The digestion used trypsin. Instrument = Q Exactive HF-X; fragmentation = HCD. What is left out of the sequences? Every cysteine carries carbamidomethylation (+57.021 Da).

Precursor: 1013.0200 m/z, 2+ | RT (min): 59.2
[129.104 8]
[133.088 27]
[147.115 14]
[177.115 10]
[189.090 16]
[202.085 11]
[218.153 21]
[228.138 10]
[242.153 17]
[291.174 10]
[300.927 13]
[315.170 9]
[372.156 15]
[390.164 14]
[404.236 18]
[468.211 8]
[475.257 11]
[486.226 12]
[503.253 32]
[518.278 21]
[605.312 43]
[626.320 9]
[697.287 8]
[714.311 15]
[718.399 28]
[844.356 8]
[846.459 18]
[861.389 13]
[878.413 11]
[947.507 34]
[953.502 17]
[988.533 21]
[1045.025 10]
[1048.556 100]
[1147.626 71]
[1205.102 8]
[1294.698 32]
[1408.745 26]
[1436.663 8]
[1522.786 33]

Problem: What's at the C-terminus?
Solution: K (lysine).

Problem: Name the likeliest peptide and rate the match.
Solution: STSNLNNFVTTQLSNWAK
Confidence in the match: high

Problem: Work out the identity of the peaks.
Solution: y1-18 = 129.104, y1 = 147.115, b2 = 189.090, int(SN) = 202.085, y2 = 218.153, int(NL) = 228.138, int(QL) = 242.153, int(SNL) = 315.170, b4-18 = 372.156, b4 = 390.164, y3 = 404.236, a5 = 475.257, b5-17 = 486.226, b5 = 503.253, y4 = 518.278, y5 = 605.312, b7-17 = 714.311, y6 = 718.399, y7 = 846.459, b8-17 = 861.389, b8 = 878.413, y8 = 947.507, y9 = 1048.556, y10 = 1147.626, y11 = 1294.698, y12 = 1408.745, y13 = 1522.786